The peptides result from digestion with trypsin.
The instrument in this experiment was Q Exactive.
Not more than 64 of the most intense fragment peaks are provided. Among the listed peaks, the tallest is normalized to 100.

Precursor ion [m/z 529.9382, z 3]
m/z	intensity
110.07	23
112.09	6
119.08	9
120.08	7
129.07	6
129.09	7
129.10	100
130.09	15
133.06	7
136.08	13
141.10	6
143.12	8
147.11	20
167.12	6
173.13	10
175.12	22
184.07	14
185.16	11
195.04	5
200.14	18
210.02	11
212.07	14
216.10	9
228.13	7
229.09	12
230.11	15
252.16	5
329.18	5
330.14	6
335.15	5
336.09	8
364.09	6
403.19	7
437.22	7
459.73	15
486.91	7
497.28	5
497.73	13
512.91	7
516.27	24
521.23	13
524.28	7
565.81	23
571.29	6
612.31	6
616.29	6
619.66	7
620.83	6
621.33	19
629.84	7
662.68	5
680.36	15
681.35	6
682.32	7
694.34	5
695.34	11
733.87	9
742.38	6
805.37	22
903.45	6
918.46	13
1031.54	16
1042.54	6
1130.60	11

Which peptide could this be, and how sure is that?
* NNTQVLINC[Carbamidomethyl]RNNK, probability 99%

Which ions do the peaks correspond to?
112.09 [imm(R-NH3)] | 129.10 [y1-H2O] | 130.09 [y1-NH3] | 147.11 [y1] | 212.07 [b2-NH3] | 229.09 [b2] | 329.18 [int. TQV] | 330.14 [b3] | 403.19 [y6++] | 459.73 [y7++] | 516.27 [y8++] | 565.81 [y9++] | 621.33 [y10-NH3++] | 629.84 [y10++] | 680.36 [y11++] | 805.37 [y6] | 918.46 [y7] | 1031.54 [y8] | 1130.60 [y9]

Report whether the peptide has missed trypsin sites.
n = 1; after R10.